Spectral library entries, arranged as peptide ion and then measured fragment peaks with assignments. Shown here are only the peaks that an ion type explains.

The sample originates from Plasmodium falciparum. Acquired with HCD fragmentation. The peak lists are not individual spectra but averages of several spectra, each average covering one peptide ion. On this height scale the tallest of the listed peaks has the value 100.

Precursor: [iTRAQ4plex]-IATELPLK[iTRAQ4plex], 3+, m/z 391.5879
    145.1095/58 <cleaved tag>
    146.1110/1 <y1++>
    183.1499/18 <int(LP-CO)>
    211.1450/2 <int(LP)>
    230.1991/10 <a1>
    251.1806/14 <y3++>
    258.1944/20 <b1>
    274.1892/2 <y1-NH3>
    291.2160/100 <y1>
    301.2363/1 <a2>
    329.2320/11 <b2>
    386.2902/2 <y2-H2O>
    402.2889/3 <a3>
    403.2982/1 <a3 isotope>
    404.3010/60 <y2>
    412.2695/35 <b3-H2O>
    430.2800/11 <b3>
    501.3543/23 <y3>
    531.3288/5 <a4>
    541.3133/8 <b4-H2O>
    559.3237/17 <b4>
Match probability: 99%

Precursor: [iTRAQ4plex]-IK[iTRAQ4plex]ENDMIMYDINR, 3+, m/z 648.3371
    136.0757/4 <immonium Y>
    145.1085/8 <cleaved tag>
    175.1188/3 <y1>
    258.1919/4 <b1>
    330.2207/4 <b3++>
    387.2418/12 <b4++>
    402.2458/17 <y3>
    436.2422/3 <b5-NH3++>
    444.7549/100 <b5++>
    510.2745/19 <b6++>
    517.2698/10 <y4>
    566.8169/15 <b7++>
    631.3177/3 <int(K[iTRAQ4plex]END)>
    632.3362/4 <b8++>
    663.3154/2 <y5-NH3>
    680.3354/26 <y5>
    771.3861/2 <b10++>
    811.3758/25 <y6>
    888.5020/8 <b5>
    924.4630/6 <y7>
    1019.5443/5 <b6>
    1055.5017/2 <y8>
Match probability: 99%